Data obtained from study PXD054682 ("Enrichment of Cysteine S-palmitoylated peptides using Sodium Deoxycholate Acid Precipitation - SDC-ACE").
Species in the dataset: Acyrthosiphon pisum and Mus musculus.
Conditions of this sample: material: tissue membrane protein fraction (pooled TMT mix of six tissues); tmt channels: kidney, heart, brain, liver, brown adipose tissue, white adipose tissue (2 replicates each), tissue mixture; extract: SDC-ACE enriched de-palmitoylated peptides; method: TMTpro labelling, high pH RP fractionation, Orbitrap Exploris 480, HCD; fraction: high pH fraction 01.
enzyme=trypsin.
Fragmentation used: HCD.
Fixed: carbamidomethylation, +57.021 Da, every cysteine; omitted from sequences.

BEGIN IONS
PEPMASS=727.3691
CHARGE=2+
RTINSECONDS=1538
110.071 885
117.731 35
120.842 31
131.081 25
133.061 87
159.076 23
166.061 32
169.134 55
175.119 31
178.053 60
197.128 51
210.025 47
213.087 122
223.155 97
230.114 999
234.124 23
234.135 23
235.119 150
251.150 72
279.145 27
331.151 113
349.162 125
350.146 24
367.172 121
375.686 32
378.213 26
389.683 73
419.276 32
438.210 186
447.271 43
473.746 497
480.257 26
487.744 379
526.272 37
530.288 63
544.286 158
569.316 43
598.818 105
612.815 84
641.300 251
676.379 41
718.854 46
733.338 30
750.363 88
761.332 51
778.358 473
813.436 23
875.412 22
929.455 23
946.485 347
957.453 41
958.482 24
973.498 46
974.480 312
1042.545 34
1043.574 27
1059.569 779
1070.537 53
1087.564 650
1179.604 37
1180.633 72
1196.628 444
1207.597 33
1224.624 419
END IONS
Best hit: SANPRDHPVIHPN
Estimated confidence: very strong
Next best: none close
Calculated monoisotopic mass: 1452.7222 Da; Precursor error: +1.0 ppm; Measured neutral mass: 1452.724 Da; Stretches of unproven order: S1-A2, N3-R5
Fragment annotation:
- y1, 133.061
- y2, 230.114
- y3, 367.172
- y4, 480.257
- y6, 676.379
- y7, 813.436
- b2, 159.076
- b5, 526.272
- b6, 641.300
- b7, 778.358
- b7^2, 389.683
- b8, 875.412
- b8^2, 438.210
- b9, 974.480
- b9^2, 487.744
- b10, 1087.564
- b10^2, 544.286
- b11, 1224.624
- b11^2, 612.815
- y2-NH3, 213.087
- y3-H2O, 349.162
- y3-NH3, 350.146
- b7-NH3, 761.332
- b9-NH3, 957.453
- b10-NH3, 1070.537
- b11-NH3, 1207.597
- a2, 131.081
- a7, 750.363
- a9, 946.485
- a10, 1059.569
- a11, 1196.628
- precursor-NH3^2, 718.854
- PV-CO internal, 169.134
- PV internal, 197.128
- IH-CO internal, 223.155
- HP internal, 235.119
- IH internal, 251.150
- HPVI internal, 447.271
- immonium H, 110.071